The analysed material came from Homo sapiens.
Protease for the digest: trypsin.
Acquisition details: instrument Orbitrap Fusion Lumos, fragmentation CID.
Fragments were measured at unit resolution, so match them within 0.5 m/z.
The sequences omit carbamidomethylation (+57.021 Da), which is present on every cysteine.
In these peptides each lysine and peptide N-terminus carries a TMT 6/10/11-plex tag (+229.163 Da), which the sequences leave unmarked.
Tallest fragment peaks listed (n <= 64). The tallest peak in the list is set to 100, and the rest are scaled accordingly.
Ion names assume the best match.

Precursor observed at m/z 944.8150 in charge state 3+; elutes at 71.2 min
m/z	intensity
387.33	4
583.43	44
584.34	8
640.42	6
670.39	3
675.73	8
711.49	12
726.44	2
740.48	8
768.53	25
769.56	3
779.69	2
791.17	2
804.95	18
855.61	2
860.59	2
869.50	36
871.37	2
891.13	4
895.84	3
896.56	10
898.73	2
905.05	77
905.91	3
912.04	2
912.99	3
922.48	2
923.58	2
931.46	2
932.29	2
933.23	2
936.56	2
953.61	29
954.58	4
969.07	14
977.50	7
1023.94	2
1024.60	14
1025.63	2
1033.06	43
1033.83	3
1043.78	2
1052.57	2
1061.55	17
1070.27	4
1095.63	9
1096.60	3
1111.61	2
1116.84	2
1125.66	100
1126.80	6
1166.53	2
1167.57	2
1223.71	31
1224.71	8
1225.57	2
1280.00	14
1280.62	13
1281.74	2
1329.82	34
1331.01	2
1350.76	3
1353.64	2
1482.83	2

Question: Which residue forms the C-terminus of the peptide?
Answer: R, that is, arginine.

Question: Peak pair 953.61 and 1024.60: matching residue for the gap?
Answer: The step is 70.99; alanine (A) has residue mass 71.04 and matches it.

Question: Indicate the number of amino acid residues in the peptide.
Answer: The peptide is 24 residues long.

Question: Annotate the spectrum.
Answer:
387.33  y(3) +LVR
583.43  y(5) +PV
711.49  y(6) +Q
768.53  y(7) +G
896.56  y(8) +Q
953.61  y(9) +G
1024.60  y(10) +A
1095.63  y(11) +A
1482.83  y(14) +EEE
670.39  b(4)
922.48  b(6) +HD
1166.53  b(8) +ED
640.42  b(9)^2+ +L
1350.76  b(10) +A
740.48  b(11)^2+ +E
804.95  b(12)^2+ +E
869.50  b(13)^2+ +E
905.05  b(14)^2+ +A
969.07  b(16)^2+ +AG
1033.06  b(17)^2+ +Q
1061.55  b(18)^2+ +G
1125.66  b(19)^2+ +Q
1223.71  b(21)^2+ +PV
1280.00  b(22)^2+ +L
1329.82  b(23)^2+ +V
936.56  y(9)-NH3
931.46  b(15)-H2O^2+
584.34  y(5) M+1
769.56  y(7) M+1
954.58  y(9) M+1
1025.63  y(10) M+1
1096.60  y(11) M+1
1167.57  b(8) M+1

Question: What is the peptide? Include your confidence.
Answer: QLAQHDEDLAEEEAAGQGQPVLVR
Probability correct: 99%

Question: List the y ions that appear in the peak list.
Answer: y3, y5, y6, y7, y8, y9, y10, y11 and y14.